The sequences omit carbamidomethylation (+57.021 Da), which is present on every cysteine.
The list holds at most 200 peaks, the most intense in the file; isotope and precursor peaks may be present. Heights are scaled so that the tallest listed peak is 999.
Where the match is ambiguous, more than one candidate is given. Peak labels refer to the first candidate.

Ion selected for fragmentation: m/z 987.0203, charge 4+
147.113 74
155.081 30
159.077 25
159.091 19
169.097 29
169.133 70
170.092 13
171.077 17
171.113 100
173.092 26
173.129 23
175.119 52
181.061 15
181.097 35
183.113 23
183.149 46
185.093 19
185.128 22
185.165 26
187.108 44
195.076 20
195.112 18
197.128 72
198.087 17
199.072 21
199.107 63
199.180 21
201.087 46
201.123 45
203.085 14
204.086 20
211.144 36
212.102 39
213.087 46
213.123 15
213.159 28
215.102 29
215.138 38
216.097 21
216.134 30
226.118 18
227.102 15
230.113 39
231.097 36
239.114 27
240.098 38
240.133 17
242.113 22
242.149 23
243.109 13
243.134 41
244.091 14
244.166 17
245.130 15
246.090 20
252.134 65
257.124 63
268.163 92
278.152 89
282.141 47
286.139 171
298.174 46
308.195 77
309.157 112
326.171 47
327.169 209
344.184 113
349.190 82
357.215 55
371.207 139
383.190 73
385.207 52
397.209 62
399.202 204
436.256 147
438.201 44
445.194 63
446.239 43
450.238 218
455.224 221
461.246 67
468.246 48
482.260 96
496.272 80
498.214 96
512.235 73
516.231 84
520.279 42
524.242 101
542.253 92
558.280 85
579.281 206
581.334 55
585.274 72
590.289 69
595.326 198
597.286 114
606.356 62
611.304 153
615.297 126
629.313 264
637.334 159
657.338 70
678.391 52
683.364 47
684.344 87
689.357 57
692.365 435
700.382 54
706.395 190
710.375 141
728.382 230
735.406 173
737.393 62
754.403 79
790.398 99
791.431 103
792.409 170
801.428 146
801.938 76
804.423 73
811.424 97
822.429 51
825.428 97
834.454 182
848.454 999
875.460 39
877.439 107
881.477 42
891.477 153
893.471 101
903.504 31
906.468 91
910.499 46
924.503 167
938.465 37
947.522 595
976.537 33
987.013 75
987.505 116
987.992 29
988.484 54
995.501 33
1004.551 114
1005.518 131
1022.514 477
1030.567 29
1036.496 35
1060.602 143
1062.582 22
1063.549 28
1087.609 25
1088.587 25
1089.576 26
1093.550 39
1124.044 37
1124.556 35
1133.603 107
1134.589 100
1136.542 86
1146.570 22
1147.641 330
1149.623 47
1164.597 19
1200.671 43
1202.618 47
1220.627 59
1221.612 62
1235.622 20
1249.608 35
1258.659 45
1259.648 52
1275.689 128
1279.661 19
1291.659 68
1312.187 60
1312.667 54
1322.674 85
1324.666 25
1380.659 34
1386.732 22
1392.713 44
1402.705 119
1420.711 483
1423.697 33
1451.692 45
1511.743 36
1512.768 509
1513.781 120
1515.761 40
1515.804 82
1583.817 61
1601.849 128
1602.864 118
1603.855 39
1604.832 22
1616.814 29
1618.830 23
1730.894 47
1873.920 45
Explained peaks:
- y(8), 848.454
- y(9), 947.522
- y(6), 692.365
- y(11), 1147.641
- b(7), 728.382
- internal-PTQQ, 455.224
- y(4), 450.238
- internal-PTQ, 327.169
- y(5), 579.281
- internal-PPGF, 399.202
- internal-PVPPGF, 595.326
- b(3), 286.139
- b(9), 924.503
- internal-PPIQ, 436.256
- y(15)^2, 801.428
- y(10), 1060.602
- b(7)-H2O, 710.375
- y(12), 1275.689
- y(15), 1601.849
- b(6), 615.297
- y(15) iso1, 1602.864
- b(6)-H2O, 597.286
- internal-PTQ-H2O, 309.157
- y(7), 791.431
- b(2), 171.113
- b(8), 825.428
- internal-PTQQS, 542.253
- y(2), 278.152
- y(3), 349.190
- internal-PPI, 308.195
- precursor^4, 987.013
- y(1), 147.113
- internal-PPG, 252.134
- internal-DVTE, 445.194
- internal-PPIQGL, 606.356
- y(25)^2, 1312.187
- a(4), 357.215
- a(7), 700.382
- b(4), 385.207
- b(5)-H2O, 468.246
- y(16), 1730.894
- y(12)-NH3, 1258.659
- y(15) iso2, 1603.855
- y(13)-NH3, 1386.732
Call: AVDVTELPVPPGFPPIQGLESAEPTQQSLVGVLETAMK
Match confidence: 0.99
Modified residues: none
Theoretical neutral mass: 3944.0493 Da
Explained intensity: 41%
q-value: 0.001
Precursor neutral mass: 3944.052 Da

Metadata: Sample source (organism): Cricetulus griseus. The study asks why mutant Chinese hamster ovary cells (CHO-MG) take up less polyamine and resist the polyamine synthesis inhibitor MGBG. Label-free membrane proteomics compared four biological replicates each of wild-type CHO and CHO-MG cells, alongside genome sequencing and knockdown or complementation of ATP13A3. Recorded for this sample: strain: CHO cells; material: cells; extract: membrane fraction. The peptides result from digestion with trypsin. Instrument used: Q Exactive HF. Charge deconvolution was applied to those fragments whose charge was readable.